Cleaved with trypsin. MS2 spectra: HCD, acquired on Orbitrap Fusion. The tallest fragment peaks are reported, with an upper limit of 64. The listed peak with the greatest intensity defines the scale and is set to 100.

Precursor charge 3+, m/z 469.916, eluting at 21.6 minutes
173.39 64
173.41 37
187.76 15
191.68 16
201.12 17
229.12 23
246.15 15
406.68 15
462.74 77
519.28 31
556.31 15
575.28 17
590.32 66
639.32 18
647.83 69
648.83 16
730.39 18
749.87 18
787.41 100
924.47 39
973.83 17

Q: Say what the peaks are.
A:
m/z 246.15: y2
m/z 730.39: y7
m/z 787.41: y8
m/z 924.47: y9
m/z 462.74: y9²⁺
m/z 519.28: y10²⁺
m/z 590.32: y12²⁺
m/z 647.83: y13²⁺
m/z 229.12: b2
m/z 639.32: y13-NH3²⁺
m/z 201.12: a2

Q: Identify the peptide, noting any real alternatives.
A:
1. LDAALHGGAQVEAR, very strong

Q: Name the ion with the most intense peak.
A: The signal at m/z 787.41 is annotated y8: the last 8 residues (GGAQVEAR), charge 1+.

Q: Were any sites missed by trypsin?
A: Zero missed sites.

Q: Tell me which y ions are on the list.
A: y2, y7, y8, y9, y10, y12 and y13.

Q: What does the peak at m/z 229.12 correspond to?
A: m/z 229.12 is assigned as b2, that is, the first 2 residues (LD), charge 1+.